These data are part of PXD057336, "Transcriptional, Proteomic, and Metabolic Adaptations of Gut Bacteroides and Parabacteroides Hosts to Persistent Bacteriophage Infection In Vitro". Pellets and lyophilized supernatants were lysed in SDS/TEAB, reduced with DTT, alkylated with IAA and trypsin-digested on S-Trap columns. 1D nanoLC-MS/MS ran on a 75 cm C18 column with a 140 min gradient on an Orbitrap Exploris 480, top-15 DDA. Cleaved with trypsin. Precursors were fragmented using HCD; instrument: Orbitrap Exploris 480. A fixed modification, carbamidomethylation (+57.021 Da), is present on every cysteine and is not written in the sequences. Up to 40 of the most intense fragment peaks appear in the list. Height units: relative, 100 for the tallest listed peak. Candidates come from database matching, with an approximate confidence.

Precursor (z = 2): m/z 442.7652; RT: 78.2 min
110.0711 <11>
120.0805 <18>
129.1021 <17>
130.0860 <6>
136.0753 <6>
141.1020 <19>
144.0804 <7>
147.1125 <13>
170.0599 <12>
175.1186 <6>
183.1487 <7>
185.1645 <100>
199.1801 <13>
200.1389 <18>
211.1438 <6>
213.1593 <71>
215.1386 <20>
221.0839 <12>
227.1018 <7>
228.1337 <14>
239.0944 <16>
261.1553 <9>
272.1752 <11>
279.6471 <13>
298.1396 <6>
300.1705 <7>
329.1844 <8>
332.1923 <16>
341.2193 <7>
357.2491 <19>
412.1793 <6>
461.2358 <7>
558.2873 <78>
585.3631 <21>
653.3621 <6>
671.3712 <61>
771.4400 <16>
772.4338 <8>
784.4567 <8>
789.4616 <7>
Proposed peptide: LWLDPIK
Estimated confidence: probable, 90%
Calculated mass: 883.5167 Da
Precursor error: -1.0 ppm
Observed mass: 883.516 Da
Stretches of unproven order: L3-D4, P5-I6
Annotation: y1-H2O = 129.1021, y1-NH3 = 130.0860, y1 = 147.1125, a2 = 272.1752, b2 = 300.1705, y3 = 357.2491, y5 = 585.3631, y6 = 771.4400